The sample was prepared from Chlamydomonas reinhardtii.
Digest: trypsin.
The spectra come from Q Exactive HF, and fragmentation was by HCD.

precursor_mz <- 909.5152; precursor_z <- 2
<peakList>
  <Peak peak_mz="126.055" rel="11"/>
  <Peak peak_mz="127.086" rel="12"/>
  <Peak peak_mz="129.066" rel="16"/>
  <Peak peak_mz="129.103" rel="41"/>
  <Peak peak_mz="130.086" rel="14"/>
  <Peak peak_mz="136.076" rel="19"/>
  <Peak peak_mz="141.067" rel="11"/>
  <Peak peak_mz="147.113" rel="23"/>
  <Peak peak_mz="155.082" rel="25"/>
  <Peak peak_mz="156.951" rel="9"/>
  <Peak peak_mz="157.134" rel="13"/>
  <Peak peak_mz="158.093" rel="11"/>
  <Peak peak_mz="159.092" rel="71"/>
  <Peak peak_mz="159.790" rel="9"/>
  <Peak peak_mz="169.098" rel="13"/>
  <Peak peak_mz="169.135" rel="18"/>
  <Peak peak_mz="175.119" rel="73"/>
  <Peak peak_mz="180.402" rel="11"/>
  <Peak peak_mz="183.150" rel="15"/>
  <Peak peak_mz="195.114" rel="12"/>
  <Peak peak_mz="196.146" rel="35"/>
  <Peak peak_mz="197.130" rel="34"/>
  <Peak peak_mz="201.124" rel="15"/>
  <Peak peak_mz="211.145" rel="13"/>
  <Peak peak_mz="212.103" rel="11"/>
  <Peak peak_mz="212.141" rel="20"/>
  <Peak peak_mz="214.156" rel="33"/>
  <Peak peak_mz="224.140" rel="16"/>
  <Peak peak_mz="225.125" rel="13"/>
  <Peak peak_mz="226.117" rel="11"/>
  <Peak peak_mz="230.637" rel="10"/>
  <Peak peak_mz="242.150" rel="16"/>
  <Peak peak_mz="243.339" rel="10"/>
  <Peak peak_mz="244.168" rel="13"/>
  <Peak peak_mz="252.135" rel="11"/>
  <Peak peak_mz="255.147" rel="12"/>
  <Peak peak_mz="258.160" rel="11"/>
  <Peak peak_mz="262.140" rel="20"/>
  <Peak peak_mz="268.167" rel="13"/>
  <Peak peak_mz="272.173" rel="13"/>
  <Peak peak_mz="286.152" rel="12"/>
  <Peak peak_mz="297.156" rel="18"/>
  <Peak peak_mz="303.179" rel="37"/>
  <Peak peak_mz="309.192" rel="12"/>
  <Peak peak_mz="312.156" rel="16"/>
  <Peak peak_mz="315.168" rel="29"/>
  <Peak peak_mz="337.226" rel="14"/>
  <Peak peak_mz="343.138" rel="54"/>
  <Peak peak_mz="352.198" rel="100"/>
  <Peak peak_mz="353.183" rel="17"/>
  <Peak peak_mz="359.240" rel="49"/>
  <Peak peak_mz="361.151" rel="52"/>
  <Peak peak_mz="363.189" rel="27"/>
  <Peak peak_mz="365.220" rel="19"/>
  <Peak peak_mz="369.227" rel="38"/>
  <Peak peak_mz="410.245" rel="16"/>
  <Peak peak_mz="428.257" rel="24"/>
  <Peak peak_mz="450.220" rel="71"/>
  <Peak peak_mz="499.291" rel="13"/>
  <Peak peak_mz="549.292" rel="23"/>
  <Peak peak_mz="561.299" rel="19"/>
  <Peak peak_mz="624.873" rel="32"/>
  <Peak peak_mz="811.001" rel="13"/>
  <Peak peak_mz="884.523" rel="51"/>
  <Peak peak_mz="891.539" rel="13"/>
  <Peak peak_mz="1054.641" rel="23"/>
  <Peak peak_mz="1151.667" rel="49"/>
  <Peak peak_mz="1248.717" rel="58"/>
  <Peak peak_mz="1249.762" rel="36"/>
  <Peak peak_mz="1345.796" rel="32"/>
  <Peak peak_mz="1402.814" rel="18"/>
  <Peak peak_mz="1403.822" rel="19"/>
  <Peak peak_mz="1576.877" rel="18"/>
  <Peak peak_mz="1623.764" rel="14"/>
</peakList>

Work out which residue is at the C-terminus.
Arginine (R)

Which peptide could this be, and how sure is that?
QLSSGPPPGLPLLSDLAR, 99%

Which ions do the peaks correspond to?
{"y(1)-NH3": 158.093, "y(1)": 175.119, "a(2)": 214.156, "b(2)-H2O": 224.140, "b(2)-NH3": 225.125, "b(2)": 242.150, "int. GPP": 252.135, "int. PGL": 268.167, "b(3)-NH3": 312.156, "y(3)": 359.240, "int. PPGL": 365.220, "y(5)": 561.299, "y(12)(2+)": 624.873, "y(8)": 884.523, "y(10)": 1054.641, "y(11)": 1151.667, "y(12)": 1248.717, "y(13)": 1345.796, "y(14)": 1402.814, "y(14) iso1": 1403.822, "y(16)": 1576.877}

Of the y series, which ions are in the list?
y1, y3, y5, y8, y10, y11, y12, y13, y14 and y16.

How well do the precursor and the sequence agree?
Computed m/z 909.5096, giving +6.1 ppm error.

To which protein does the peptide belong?
Uncharacterized protein (CHLRE_17g727550v5, A0A2K3CQR7), residues 1588 to 1605.